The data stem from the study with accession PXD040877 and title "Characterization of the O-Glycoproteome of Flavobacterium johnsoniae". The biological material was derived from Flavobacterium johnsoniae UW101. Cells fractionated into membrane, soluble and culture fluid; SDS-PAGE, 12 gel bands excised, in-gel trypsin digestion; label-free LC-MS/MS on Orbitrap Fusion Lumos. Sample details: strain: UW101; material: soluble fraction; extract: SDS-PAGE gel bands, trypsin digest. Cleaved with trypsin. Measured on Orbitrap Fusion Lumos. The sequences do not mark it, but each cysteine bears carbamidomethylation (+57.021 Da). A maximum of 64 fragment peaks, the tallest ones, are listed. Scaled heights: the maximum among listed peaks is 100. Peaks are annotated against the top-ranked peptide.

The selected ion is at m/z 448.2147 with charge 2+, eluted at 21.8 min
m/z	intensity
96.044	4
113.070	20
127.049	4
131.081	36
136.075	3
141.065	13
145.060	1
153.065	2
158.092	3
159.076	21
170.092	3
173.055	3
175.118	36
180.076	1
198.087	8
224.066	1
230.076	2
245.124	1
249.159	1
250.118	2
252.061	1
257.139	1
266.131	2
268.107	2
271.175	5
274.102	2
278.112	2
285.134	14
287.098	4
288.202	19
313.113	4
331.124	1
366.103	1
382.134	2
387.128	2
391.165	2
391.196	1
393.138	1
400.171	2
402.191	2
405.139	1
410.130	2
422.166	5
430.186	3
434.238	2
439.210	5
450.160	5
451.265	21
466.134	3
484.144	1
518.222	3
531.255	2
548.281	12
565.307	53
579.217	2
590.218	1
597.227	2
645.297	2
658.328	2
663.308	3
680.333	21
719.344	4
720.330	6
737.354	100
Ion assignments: {"131.081": "a2", "136.075": "imm Y", "141.065": "b2-H2O", "145.060": "int(GD-CO)", "158.092": "y1-NH3", "159.076": "b2", "173.055": "int(GD)", "175.118": "y1", "198.087": "b3-H2O", "230.076": "int(DN)", "250.118": "int(NY-CO)", "271.175": "y2-NH3", "274.102": "int(TGD)", "278.112": "int(NY)", "287.098": "int(GDN)", "288.202": "y2", "313.113": "b4-H2O", "331.124": "b4", "391.196": "int(NYI)", "393.138": "int(DNY)", "434.238": "y3-NH3", "439.210": "precursor-H2O 2+", "450.160": "int(GDNY)", "451.265": "y3", "548.281": "y4-NH3", "565.307": "y4", "590.218": "b6-H2O", "663.308": "y5-NH3", "680.333": "y5", "719.344": "y6-H2O", "720.330": "y6-NH3", "737.354": "y6"}
Assignment: GTGDNYIR, probability 99%
Monoisotopic mass: 894.4195 Da; Explained intensity: 81%; Bonds covered: 6 of 7; Species: Flavobacterium johnsoniae; Neutral mass: 894.415 Da; Order not shown by the fragments: G1-T2